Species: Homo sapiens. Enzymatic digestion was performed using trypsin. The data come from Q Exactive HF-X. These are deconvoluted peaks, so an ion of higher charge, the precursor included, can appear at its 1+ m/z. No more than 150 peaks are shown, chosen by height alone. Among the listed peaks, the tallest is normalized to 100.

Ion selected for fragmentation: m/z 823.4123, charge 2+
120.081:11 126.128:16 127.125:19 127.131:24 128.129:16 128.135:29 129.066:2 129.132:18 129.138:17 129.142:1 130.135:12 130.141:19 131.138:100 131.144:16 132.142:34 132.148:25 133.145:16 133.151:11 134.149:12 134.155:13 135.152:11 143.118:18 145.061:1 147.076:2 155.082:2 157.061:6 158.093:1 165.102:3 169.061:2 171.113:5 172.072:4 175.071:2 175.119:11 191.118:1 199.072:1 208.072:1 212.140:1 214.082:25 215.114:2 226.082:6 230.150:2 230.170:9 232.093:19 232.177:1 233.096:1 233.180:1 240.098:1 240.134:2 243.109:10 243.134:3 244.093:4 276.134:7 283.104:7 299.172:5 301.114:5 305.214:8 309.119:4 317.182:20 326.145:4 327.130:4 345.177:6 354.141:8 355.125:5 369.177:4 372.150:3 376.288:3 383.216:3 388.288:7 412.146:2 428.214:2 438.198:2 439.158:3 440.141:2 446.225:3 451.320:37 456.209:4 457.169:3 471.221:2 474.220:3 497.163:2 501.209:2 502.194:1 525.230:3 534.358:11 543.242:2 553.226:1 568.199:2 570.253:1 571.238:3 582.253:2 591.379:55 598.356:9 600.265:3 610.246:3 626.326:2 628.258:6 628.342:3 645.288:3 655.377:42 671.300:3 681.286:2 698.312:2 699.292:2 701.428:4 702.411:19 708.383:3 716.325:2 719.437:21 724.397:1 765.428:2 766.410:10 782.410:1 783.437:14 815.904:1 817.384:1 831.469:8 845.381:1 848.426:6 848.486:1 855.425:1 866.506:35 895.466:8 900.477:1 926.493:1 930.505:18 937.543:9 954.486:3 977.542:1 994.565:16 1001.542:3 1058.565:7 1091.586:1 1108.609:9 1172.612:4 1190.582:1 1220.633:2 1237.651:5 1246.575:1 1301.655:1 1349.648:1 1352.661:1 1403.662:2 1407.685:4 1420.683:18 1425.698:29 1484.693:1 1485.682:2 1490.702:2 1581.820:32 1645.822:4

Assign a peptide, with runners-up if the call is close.
SSGIENGAFQGM[Oxidation]K[TMTpro] (confidence 99%)

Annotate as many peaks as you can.
y1+ +K[TMTpro] at 451.32 | y2+ +M[Oxidation] at 598.36 | y3+ +G at 655.38 | y4+ +Q at 783.44 | y5+ +F at 930.51 | y6+ +A at 1001.54 | y7+ +G at 1058.57 | y8+ +N at 1172.61 | y9+ +E at 1301.66 | b2+ +SS at 175.07 | b3+ +G at 232.09 | b4+ +I at 345.18 | b5+ +E at 474.22 | b7+ +NG at 645.29 | b8+ +A at 716.33 | y2-CH4SO+ at 534.36 | y3-CH4SO+ at 591.38 | y4-CH4SO+ at 719.44 | y4-H2O+ at 765.43 | y4-NH3+ at 766.41 | y5-CH4SO+ at 866.51 | y6-CH4SO+ at 937.54 | y7-CH4SO+ at 994.57 | y8-CH4SO+ at 1108.61 | y9-CH4SO+ at 1237.65 | b2-H2O+ at 157.06 | b3-H2O+ at 214.08 | b5-H2O+ at 456.21 | b6-H2O+ at 570.25 | b6-NH3+ at 571.24 | b7-NH3+ at 628.26 | b8-H2O+ at 698.31 | b8-NH3+ at 699.29 | b9-H2O+ at 845.38 | a2+ at 147.08 | a4+ at 317.18 | a5+ at 446.23 | p+ at 1645.82 | int(NGA) at 243.11 | int(GAF) at 276.13 | int(ENG-H2O) at 283.10 | int(ENG) at 301.11 | int(ENGA) at 372.15 | immonium F at 120.08 | tag ion at 305.21 | reporter ion at 126.13 | reporter ion at 127.13 | reporter ion at 127.13 | reporter ion at 128.13 | reporter ion at 128.14 | reporter ion at 129.13 | reporter ion at 129.14 | reporter ion at 129.14 | reporter ion at 130.14 | reporter ion at 130.14 | reporter ion at 131.14 | reporter ion at 131.14 | reporter ion at 132.14 | reporter ion at 132.15 | reporter ion at 133.15 | reporter ion at 133.15 | reporter ion at 134.15 | reporter ion at 134.16 | reporter ion at 135.15 | b3+ 13C at 233.10